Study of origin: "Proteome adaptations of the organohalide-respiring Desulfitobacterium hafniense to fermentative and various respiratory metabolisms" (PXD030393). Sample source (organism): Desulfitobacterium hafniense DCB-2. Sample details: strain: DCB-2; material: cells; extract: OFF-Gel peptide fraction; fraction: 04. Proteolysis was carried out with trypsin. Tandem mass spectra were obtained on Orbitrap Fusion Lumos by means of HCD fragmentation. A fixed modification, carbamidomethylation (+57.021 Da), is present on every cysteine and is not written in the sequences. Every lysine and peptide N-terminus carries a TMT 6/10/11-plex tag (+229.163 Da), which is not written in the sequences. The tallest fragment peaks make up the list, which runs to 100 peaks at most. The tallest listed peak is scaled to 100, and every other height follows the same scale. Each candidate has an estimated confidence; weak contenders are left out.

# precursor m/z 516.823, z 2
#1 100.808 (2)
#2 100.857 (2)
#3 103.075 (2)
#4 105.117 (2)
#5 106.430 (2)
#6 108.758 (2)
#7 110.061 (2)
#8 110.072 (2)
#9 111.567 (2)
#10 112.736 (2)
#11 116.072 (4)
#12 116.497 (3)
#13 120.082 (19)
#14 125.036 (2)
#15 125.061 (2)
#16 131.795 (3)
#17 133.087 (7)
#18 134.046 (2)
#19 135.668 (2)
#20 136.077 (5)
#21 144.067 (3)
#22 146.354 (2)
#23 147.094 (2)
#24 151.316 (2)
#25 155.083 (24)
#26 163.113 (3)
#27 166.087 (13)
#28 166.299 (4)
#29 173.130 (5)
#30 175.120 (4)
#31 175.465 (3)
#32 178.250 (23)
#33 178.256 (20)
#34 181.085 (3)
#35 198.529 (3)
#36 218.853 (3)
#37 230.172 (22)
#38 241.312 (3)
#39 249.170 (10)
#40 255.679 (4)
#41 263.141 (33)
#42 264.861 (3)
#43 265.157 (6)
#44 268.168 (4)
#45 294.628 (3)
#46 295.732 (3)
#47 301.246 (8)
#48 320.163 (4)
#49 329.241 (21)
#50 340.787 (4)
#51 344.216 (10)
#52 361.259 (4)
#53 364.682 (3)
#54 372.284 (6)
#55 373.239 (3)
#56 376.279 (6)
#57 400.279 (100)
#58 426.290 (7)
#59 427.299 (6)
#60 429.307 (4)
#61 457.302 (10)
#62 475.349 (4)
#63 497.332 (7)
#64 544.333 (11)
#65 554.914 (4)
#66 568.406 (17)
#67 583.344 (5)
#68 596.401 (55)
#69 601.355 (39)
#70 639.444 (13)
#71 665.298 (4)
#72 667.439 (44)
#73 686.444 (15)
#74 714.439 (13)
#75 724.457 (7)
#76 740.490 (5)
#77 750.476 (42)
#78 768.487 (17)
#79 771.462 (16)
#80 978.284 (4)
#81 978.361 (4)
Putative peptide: VAPVATVF, probability 99%
Elemental formula: C47[13C]4H82N9[15N]O12; Calculated mass: 1031.6218 Da; Matched intensity: 50%; Source protein: Nitrous-oxide reductase (Dhaf_0209, B8FZJ4); Peptide ends: one end was not made by the enzyme; Residues whose order the peaks leave open: none
Marked peaks:
- b2, 400.28
- b4, 596.40
- b5, 667.44
- b6-H2O, 750.48
- tag ion, 230.17
- b1, 329.24
- imm. F, 120.08
- a4, 568.41
- b6, 768.49
- a5, 639.44
- y1, 166.09
- a1, 301.25
- b3, 497.33
- y2, 265.16
- a2, 372.28
- a6, 740.49
- APV internal, 268.17